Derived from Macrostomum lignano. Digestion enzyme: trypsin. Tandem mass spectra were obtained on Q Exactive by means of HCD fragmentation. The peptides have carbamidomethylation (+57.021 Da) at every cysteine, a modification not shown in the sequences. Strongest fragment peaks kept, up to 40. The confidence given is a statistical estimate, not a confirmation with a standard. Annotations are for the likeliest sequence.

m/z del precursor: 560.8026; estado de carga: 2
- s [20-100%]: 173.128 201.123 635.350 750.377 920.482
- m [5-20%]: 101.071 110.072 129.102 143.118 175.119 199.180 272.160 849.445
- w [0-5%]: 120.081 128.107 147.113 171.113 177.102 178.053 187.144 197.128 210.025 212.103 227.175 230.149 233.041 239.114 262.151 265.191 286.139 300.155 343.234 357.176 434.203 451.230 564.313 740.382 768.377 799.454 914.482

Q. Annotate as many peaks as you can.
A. 120.081: imm. F; 143.118: internal VA-CO; 171.113: internal VA; 173.128: a2+; 175.119: y1+; 201.123: b2+; 272.160: b3+; 286.139: internal AVD; 300.155: internal DAI; 357.176: internal AVDA; 434.203: y3-NH3+; 451.230: y3+; 564.313: y4+; 635.350: y5+; 750.377: y6+; 849.445: y7+; 920.482: y8+

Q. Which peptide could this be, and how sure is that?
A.
* TVAVDAIFER, probability 99%

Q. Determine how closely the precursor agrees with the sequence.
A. Error in ppm: -1.6 (calculated m/z 560.8035).

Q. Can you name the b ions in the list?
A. b2 and b3.

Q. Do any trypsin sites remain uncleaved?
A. No site was missed.